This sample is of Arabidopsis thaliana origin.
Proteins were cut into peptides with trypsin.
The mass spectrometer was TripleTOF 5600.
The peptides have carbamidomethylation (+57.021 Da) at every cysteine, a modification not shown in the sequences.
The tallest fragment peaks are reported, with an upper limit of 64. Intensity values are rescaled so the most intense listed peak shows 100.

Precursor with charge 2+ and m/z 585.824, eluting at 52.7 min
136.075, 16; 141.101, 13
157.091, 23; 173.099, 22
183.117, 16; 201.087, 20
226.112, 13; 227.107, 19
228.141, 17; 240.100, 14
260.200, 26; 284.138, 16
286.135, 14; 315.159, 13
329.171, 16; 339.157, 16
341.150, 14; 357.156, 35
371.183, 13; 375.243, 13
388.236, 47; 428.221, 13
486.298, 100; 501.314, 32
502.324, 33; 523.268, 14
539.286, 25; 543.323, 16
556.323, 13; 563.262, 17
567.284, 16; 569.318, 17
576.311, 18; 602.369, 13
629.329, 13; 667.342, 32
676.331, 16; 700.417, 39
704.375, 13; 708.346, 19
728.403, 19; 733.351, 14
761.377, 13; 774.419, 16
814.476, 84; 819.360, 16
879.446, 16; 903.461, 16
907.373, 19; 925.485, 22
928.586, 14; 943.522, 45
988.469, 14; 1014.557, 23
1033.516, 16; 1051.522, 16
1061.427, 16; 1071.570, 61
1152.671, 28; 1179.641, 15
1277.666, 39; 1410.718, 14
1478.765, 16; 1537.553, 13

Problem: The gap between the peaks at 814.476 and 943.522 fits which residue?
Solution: Observed 129.046, residue mass 129.043, matched to glutamate (E).

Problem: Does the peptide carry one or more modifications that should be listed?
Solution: No, none.

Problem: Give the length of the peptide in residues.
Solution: Its length is 11 residues.

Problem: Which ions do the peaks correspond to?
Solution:
m/z 260.20: y2+
m/z 428.22: AENI internal
m/z 486.30: y4+
m/z 567.28: b6-NH3+
m/z 667.34: b7-H2O+
m/z 814.48: y7+
m/z 943.52: y8+
m/z 1014.56: y9+
m/z 1071.57: y10+

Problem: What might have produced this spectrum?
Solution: VGAENITPELK
Confidence: confident

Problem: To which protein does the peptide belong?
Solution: Large ribosomal subunit protein bL28m (AT9943_LOCUS17218, A0A7G2F7A4), residues 16 to 26; the same sequence is also encoded elsewhere (other genes: 2).

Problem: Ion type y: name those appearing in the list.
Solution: y2, y4, y7, y8, y9 and y10.

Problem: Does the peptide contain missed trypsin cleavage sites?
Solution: None.